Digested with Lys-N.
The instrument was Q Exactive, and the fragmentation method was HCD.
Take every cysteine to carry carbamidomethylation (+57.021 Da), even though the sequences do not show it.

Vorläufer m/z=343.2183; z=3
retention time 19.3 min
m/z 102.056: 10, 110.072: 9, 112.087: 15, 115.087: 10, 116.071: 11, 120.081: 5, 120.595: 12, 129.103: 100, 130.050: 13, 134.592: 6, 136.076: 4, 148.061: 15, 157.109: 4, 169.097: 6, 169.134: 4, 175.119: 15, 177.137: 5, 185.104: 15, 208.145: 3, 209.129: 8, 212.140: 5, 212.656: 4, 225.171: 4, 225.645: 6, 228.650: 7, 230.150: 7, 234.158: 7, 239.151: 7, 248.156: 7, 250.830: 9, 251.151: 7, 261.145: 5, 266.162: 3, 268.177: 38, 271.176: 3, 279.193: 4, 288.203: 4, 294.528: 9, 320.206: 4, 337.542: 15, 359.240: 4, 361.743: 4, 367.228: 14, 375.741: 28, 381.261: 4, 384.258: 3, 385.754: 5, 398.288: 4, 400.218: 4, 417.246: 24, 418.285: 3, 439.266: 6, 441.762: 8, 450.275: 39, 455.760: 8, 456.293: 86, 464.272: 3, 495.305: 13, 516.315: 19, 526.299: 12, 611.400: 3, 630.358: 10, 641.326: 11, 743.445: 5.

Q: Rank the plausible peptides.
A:
#1 KRINVRIE: almost certain

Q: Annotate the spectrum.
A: 102.06 imm(E), 112.09 imm(R-NH3), 130.05 y1-H2O, 134.59 b2-NH3^2, 148.06 y1, 209.13 y3^2, 248.16 b4-NH3^2, 261.15 y2, 268.18 b2-NH3, 337.54 prec-NH3^3, 375.74 b6-NH3^2, 381.26 b3-NH3, 384.26 b6^2, 398.29 b3, 400.22 y3-NH3, 417.25 y3, 441.76 y7-NH3^2, 450.28 y7^2, 495.31 b4-NH3, 516.32 y4, 611.40 b5, 630.36 y5, 743.45 y6

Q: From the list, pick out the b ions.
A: b3, b5 and b6.